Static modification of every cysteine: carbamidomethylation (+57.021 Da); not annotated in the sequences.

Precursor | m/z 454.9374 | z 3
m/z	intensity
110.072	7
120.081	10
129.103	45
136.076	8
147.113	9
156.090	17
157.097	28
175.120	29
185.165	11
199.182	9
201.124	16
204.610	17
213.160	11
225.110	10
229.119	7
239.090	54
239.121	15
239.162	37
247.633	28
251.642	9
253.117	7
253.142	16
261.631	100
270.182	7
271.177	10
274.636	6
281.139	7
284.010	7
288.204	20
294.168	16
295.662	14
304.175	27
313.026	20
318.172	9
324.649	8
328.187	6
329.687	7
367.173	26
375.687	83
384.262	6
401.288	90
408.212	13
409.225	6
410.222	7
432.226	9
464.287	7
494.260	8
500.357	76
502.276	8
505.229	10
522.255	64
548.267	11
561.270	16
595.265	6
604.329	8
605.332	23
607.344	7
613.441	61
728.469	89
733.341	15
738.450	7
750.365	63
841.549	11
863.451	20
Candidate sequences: {"RHNNLDLVIIR": "very high, 99%"}
Formula: C59H103N21O16 | Calculated mass: 1361.7892 Da | Error: +0.9 ppm | Cleavages seen: 9 of 10 | Protein's organism: Homo sapiens | Observed mass: 1361.790 Da
Ion assignments: [(110.072, "imm H"), (175.120, "y1"), (185.165, "int LV-CO"), (201.124, "int LD-CO"), (204.610, "b3++"), (213.160, "int LV"), (229.119, "int LD"), (253.117, "b4-NH3++"), (261.631, "b4++"), (271.177, "y2-NH3"), (288.204, "y2"), (294.168, "b2"), (318.172, "b5++"), (328.187, "int DLV"), (367.173, "b6-NH3++"), (375.687, "b6++"), (384.262, "y3-NH3"), (401.288, "y3"), (408.212, "b3"), (432.226, "b7++"), (494.260, "a4"), (500.357, "y4"), (505.229, "b4-NH3"), (522.255, "b4"), (613.441, "y5"), (728.469, "y6"), (733.341, "b6-NH3"), (750.365, "b6"), (841.549, "y7"), (863.451, "b7")]

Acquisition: The sample is from Homo sapiens. Note that fragmentation was by HCD.